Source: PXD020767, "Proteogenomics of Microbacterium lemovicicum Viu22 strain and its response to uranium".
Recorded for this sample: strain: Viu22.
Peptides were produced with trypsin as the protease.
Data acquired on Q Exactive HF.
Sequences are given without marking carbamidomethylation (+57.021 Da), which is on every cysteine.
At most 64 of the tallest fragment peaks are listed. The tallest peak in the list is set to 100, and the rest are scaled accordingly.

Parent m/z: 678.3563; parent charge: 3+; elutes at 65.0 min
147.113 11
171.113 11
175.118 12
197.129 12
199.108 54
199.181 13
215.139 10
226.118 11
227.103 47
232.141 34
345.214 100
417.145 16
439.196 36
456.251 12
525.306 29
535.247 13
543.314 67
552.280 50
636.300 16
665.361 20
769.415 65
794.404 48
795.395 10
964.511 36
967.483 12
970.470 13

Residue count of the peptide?
A total of 19 residues.

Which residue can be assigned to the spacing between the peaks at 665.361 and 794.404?
The residue mass of glutamate (E) is 129.043, which matches the gap of 129.043.

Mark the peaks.
y1 147.11, y3 345.21, y5 543.31, y7 769.42, b4 439.20, b5 552.28, b6 665.36, b7 794.40, b9 964.51, y5-H2O 525.31, int IG 171.11, int PT 199.11, int PE 227.10

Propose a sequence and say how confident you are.
ATHELLEIGVSNPEPTPTK
Match confidence: high, 99%

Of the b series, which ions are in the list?
b4, b5, b6, b7 and b9.

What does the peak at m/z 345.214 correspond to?
The m/z 345.214 peak is y3, meaning the last 3 residues (PTK), charge 1+.

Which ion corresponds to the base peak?
The ion observed at m/z 345.214 is y3. It represents the last 3 residues (PTK), charge 1+.